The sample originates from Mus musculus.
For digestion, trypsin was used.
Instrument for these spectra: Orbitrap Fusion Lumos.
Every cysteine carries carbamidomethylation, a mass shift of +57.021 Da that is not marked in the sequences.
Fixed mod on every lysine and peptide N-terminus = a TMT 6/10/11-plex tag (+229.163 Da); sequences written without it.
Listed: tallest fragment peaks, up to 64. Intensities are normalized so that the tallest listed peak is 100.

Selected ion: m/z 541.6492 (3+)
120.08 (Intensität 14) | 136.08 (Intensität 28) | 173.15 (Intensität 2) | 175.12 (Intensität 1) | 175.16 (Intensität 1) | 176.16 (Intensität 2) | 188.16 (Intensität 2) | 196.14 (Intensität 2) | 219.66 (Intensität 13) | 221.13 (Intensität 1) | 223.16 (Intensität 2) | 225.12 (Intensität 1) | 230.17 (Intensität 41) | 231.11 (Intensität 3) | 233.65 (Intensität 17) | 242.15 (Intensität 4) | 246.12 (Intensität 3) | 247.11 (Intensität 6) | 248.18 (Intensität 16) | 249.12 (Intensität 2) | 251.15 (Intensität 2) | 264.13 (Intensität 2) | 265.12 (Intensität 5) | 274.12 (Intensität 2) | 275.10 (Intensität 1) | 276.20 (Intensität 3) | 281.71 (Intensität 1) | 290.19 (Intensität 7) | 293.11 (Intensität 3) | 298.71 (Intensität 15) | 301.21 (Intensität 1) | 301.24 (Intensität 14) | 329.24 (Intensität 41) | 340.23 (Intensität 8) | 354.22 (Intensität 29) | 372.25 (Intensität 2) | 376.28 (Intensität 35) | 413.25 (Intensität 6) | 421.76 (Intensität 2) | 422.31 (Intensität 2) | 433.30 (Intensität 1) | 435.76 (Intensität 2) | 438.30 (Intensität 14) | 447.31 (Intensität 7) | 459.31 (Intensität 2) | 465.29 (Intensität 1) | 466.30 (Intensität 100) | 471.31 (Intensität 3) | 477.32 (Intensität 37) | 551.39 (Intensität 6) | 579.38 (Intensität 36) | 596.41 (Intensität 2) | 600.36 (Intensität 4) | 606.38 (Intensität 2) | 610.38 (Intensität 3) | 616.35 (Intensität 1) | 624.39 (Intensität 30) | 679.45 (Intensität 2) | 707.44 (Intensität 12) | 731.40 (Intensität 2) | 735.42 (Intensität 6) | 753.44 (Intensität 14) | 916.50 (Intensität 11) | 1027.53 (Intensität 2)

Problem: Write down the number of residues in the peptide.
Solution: A total of 9 residues.

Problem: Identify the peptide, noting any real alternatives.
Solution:
#1 VHLQYEFTK, probability 0.99

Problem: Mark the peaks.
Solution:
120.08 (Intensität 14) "immonium F" | 136.08 (Intensität 28) "immonium Y" | 173.15 (Intensität 2) "n/a" | 175.12 (Intensität 1) "n/a" | 175.16 (Intensität 1) "n/a" | 176.16 (Intensität 2) "n/a" | 188.16 (Intensität 2) "n/a" | 196.14 (Intensität 2) "n/a" | 219.66 (Intensität 13) "n/a" | 221.13 (Intensität 1) "int(FT-CO)" | 223.16 (Intensität 2) "int(HL-CO)" | 225.12 (Intensität 1) "n/a" | 230.17 (Intensität 41) "cleaved tag" | 231.11 (Intensität 3) "int(FT-H2O)" | 233.65 (Intensität 17) "b2++" | 242.15 (Intensität 4) "int(LQ)" | 246.12 (Intensität 3) "n/a" | 247.11 (Intensität 6) "n/a" | 248.18 (Intensität 16) "n/a" | 249.12 (Intensität 2) "int(FT)" | 251.15 (Intensität 2) "int(HL)" | 264.13 (Intensität 2) "n/a" | 265.12 (Intensität 5) "int(YE-CO)" | 274.12 (Intensität 2) "n/a" | 275.10 (Intensität 1) "int(YE-H2O)" | 276.20 (Intensität 3) "n/a" | 281.71 (Intensität 1) "n/a" | 290.19 (Intensität 7) "b3++" | 293.11 (Intensität 3) "int(YE)" | 298.71 (Intensität 15) "n/a" | 301.21 (Intensität 1) "n/a" | 301.24 (Intensität 14) "a1" | 329.24 (Intensität 41) "b1" | 340.23 (Intensität 8) "n/a" | 354.22 (Intensität 29) "b4++" | 372.25 (Intensität 2) "n/a" | 376.28 (Intensität 35) "y1" | 413.25 (Intensität 6) "n/a" | 421.76 (Intensität 2) "n/a" | 422.31 (Intensität 2) "n/a" | 433.30 (Intensität 1) "n/a" | 435.76 (Intensität 2) "b5++" | 438.30 (Intensität 14) "a2" | 447.31 (Intensität 7) "n/a" | 459.31 (Intensität 2) "y2-H2O" | 465.29 (Intensität 1) "n/a" | 466.30 (Intensität 100) "b2" | 471.31 (Intensität 3) "n/a" | 477.32 (Intensität 37) "y2" | 551.39 (Intensität 6) "a3" | 579.38 (Intensität 36) "b3" | 596.41 (Intensität 2) "n/a" | 600.36 (Intensität 4) "n/a" | 606.38 (Intensität 2) "y3-H2O" | 610.38 (Intensität 3) "n/a" | 616.35 (Intensität 1) "n/a" | 624.39 (Intensität 30) "y3" | 679.45 (Intensität 2) "a4" | 707.44 (Intensität 12) "b4" | 731.40 (Intensität 2) "n/a" | 735.42 (Intensität 6) "y4-H2O" | 753.44 (Intensität 14) "y4" | 916.50 (Intensität 11) "y5" | 1027.53 (Intensität 2) "y6-NH3"